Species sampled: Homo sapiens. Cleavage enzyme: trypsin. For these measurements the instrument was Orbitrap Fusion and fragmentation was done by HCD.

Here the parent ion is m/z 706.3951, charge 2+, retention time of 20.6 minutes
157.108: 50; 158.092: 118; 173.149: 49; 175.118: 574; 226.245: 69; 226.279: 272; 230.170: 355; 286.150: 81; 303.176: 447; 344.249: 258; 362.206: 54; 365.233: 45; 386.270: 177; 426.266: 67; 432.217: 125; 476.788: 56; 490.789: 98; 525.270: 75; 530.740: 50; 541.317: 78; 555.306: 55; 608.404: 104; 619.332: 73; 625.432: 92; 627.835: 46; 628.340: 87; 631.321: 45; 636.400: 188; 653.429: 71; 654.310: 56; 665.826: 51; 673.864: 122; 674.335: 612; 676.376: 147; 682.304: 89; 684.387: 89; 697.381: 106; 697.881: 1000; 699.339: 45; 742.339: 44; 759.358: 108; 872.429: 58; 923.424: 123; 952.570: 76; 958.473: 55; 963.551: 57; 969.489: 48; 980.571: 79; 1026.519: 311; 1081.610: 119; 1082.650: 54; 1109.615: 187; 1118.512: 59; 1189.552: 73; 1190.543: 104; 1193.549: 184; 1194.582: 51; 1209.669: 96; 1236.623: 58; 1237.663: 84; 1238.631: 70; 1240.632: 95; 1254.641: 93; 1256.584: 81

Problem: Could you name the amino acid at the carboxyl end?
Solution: Arginine, R.

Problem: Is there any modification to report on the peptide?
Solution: Yes: a TMT 6/10/11-plex tag on the N-terminus.

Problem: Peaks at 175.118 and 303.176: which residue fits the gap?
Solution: Between the peaks lies a gap of 128.058, matching glutamine (Q), for which the residue mass is 128.059.

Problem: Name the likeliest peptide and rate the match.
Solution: [TMT6plex]-RGPLPTEEQR [near certain]

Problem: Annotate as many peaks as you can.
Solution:
- y1-18, 157.108
- y1-17, 158.092
- y1, 175.118
- cleaved tag, 230.170
- y2-17, 286.150
- y2, 303.176
- b1, 386.270
- b6(2+), 426.266
- y3, 432.217
- b7(2+), 490.789
- b8(2+), 555.306
- b9(2+), 619.332
- a4, 625.432
- b4-17, 636.400
- b4, 653.429
- p-18(2+), 697.381
- p-17(2+), 697.881
- y6-17, 742.339
- y6, 759.358
- a7, 952.570
- b7-17, 963.551
- y8, 969.489
- b7, 980.571
- y9, 1026.519
- a8, 1081.610
- b8, 1109.615
- a9, 1209.669
- b9, 1237.663

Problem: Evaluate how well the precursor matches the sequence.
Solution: With a calculated m/z of 706.3964, the error comes to -1.8 ppm.

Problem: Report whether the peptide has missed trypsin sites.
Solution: 1, on the C-terminal side of R1.